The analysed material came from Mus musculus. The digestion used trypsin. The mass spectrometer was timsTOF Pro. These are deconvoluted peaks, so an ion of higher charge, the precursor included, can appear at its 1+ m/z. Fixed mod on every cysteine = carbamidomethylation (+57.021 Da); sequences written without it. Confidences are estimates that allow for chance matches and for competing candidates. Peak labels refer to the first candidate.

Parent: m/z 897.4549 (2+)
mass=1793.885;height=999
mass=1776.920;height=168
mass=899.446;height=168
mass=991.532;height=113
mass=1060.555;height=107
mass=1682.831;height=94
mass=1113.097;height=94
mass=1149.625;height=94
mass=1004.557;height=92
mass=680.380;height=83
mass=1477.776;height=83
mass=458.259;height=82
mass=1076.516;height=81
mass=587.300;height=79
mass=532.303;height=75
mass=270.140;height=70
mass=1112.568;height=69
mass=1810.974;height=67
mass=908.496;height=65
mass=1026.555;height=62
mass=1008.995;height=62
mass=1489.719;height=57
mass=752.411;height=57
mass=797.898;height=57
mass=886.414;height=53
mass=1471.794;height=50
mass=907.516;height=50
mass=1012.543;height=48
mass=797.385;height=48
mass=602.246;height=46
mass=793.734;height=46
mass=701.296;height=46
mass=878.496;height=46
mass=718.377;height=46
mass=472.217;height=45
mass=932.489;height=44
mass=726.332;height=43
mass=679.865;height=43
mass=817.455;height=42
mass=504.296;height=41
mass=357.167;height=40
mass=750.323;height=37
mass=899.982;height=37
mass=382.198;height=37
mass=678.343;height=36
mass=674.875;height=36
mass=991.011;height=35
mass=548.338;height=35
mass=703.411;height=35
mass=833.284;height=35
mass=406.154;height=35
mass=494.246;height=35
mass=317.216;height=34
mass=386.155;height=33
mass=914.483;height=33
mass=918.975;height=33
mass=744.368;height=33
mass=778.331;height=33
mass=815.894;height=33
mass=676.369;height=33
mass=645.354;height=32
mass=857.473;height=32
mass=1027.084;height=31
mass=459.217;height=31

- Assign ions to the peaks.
  532.30 (y5+) | 718.38 (y6+) | 817.46 (y7+) | 1060.56 (y9+) | 797.39 (y13++) | 458.26 (b4+) | 587.30 (b5+) | 1076.52 (b9+) | 1489.72 (b12+) | 914.48 (y8-NH3+) | 815.89 (b14-NH3++) | 1793.89 (precursor+)

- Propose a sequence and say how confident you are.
  LSKEEFENVWNLASK
Chance of being right: 99%
Other contenders: nothing close

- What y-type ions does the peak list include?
  y5, y6, y7, y9 and y13.

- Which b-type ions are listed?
  b4, b5, b9 and b12.

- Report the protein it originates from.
  EF-hand domain-containing family member B (Efhb, Q8CDU5), residues 808 to 822.

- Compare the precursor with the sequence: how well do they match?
  By calculation the m/z is 897.4571, which means an error of -2.4 ppm.